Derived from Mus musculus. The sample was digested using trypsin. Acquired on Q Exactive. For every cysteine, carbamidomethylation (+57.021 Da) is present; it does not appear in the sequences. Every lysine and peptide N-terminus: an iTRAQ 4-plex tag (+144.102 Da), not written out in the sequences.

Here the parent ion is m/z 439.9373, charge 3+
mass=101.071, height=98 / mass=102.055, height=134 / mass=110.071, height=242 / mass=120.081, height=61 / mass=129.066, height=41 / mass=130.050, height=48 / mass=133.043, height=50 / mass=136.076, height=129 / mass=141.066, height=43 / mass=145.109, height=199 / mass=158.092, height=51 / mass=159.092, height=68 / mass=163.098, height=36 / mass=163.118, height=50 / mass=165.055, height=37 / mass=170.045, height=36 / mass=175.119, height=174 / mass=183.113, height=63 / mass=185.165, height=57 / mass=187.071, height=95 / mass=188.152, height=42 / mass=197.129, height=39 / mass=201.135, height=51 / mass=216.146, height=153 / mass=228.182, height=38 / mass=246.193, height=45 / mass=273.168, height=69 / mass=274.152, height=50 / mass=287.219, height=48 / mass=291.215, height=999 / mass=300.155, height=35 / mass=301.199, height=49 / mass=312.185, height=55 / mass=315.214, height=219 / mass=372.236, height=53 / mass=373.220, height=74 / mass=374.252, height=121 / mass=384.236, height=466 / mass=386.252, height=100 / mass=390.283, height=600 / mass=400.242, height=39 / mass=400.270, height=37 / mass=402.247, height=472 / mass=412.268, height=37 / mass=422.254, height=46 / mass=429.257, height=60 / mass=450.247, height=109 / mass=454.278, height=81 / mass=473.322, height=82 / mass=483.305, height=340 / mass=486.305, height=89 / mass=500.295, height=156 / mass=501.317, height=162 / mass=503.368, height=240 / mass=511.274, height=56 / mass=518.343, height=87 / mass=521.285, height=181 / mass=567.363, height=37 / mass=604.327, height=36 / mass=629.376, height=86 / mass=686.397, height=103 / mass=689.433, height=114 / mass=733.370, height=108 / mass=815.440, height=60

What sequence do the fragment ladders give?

The uncharged mass of the precursor at m/z 439.9373 (3+) is 1316.790 Da.

y series, read from the C-terminus, starting from water plus a proton (19.018):
y1 291.215: +272.197 = K(+144.10)
y2 390.283: +99.068 = V
y3 503.368: +113.085 = L/I
y(n) 689.433: +186.065 = a gap that fits W, or A + D, or E + G (order open)
MH+ exceeds the last y ion by 628.36, corresponding to a gap of unknown composition

Reading the b ions from the N-terminus, with a proton (1.007) as the start:
b1 216.146: +215.139 = A with the terminal +144.10
b2 315.214: +99.068 = V
b3 402.247: +87.033 = S
b4 501.317: +99.070 = V
b5 629.376: +128.059 = Q
b6 686.397: +57.021 = G
b7 815.440: +129.043 = E
Subtract the last b ion from the whole peptide (MH+, less water): 484.35 = a gap of unknown composition

With a calculated mass of 1316.791 Da, AVSVQGELVK is the matched peptide. These steps cannot tell L from I.

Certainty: firm, 99%
Peak labels: y1 at 291.215, y2 at 390.283, b3 at 402.247, b3-18 at 384.236, b4-18 at 483.305, y3 at 503.368, b2 at 315.214, cleaved tag at 145.109, b4 at 501.317, b1 at 216.146, imm(E) at 102.055, a3 at 374.252, y5 at 689.433, b6 at 686.397, imm(Q) at 101.071, GE internal at 187.071, b5 at 629.376, a4 at 473.322, b7 at 815.440, a2 at 287.219, a1 at 188.152, y6-18^2+ at 400.242, GEL internal at 300.155